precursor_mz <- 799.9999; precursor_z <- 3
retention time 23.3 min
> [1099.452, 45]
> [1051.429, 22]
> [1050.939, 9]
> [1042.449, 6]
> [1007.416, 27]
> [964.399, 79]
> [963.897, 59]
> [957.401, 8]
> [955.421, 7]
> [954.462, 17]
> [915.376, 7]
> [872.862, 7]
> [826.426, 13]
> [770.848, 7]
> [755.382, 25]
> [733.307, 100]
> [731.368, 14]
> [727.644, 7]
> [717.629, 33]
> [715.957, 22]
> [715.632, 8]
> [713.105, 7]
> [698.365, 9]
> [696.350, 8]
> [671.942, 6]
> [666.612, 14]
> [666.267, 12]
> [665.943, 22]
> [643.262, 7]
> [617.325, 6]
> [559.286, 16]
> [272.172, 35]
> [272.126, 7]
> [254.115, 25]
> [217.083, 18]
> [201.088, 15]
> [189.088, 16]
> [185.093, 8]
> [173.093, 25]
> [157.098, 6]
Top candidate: AEPSSPTEEEEEEEEHSAEPR
Estimated probability: 90%
Formula: C96H144N26O46 | Calculated mass: 2396.9728 Da | Precursor mass error: +2.1 ppm | Taxon: Homo sapiens
Fragment annotation: {"173.093": "a2", "201.088": "b2", "254.115": "int PSS-18", "272.126": "int PSS", "272.172": "y2", "559.286": "y5", "696.350": "y6", "733.307": "y19^3", "915.376": "y15^2", "963.897": "y16^2", "964.399": "y16^2 iso1", "1007.416": "y17^2", "1050.939": "y18^2", "1099.452": "y19^2"}

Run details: Biological source: Homo sapiens. Fragmentation type: HCD.